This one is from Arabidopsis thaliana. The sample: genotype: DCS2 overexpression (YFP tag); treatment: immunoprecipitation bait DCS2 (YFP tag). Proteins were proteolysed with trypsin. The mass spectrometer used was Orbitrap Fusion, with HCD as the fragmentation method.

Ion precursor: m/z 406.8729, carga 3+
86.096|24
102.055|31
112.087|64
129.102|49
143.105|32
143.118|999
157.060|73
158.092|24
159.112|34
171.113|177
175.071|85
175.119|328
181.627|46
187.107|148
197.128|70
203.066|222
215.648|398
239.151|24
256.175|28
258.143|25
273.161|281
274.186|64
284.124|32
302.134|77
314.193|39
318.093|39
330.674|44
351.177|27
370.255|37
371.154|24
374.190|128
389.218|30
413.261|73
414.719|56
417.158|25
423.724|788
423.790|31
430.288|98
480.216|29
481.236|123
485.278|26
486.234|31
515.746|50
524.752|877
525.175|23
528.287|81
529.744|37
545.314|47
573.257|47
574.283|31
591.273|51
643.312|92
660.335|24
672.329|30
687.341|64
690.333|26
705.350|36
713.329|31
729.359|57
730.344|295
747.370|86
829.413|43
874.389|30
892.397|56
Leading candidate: AVSDVSDDVRR
Confidence: confident, 99%
Calculated mass: 1217.6000 Da
Error: -2.6 ppm
Cleavages seen: 9 of 10
Measured neutral mass: 1217.597 Da
Cleavage: one end was not made by the enzyme
Order not fixed by the main ion series: V9-R10
Fragment matches:
112.09 → imm. R-NH3
143.12 → a2
158.09 → y1-NH3
159.11 → int. VS-CO
171.11 → b2
175.07 → int. SD-CO
175.12 → y1
187.11 → int. VS
203.07 → int. SD
215.65 → y3 2+
256.18 → int. VR
258.14 → b3
273.16 → y4 2+
284.12 → int. VSD-H2O
302.13 → int. VSD
314.19 → y2-NH3
318.09 → int. SDD
330.67 → y5 2+
374.19 → y6 2+
413.26 → y3-NH3
414.72 → y7-H2O 2+
417.16 → int. DVSD
423.72 → y7 2+
430.29 → y3
481.24 → y8 2+
515.75 → y9-H2O 2+
524.75 → y9 2+
528.29 → y4-NH3
545.31 → y4
574.28 → y10 2+
643.31 → y5-NH3
660.34 → y5
729.36 → y6-H2O
730.34 → y6-NH3
747.37 → y6
829.41 → y7-NH3